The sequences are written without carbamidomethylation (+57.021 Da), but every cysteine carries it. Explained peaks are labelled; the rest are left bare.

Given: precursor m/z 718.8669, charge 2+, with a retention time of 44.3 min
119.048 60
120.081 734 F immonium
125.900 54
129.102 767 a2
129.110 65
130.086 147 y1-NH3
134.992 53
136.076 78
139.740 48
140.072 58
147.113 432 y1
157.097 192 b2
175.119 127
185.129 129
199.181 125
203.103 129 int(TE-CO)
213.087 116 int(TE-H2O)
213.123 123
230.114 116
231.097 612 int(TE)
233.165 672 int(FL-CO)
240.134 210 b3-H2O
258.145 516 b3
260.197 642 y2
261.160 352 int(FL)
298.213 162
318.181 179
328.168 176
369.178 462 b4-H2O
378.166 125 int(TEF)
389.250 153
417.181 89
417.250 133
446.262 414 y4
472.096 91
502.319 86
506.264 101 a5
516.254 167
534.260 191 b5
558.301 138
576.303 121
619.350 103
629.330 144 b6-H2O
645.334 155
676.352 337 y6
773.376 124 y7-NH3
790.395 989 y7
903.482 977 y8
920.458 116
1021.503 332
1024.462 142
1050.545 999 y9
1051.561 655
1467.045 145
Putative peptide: GVTEFLNTEGELK (very strong)
Molecular formula: C63H101N15O23
Calculated monoisotopic mass: 1435.7195 Da
Error: -0.2 ppm
Share of listed intensity explained: 71%
Bond coverage: 9 of 12
Order taken from the database: G1-V2, T8-E9, G10-E11

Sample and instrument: Source species: Homo sapiens. The technique used to fragment the peptides was HCD.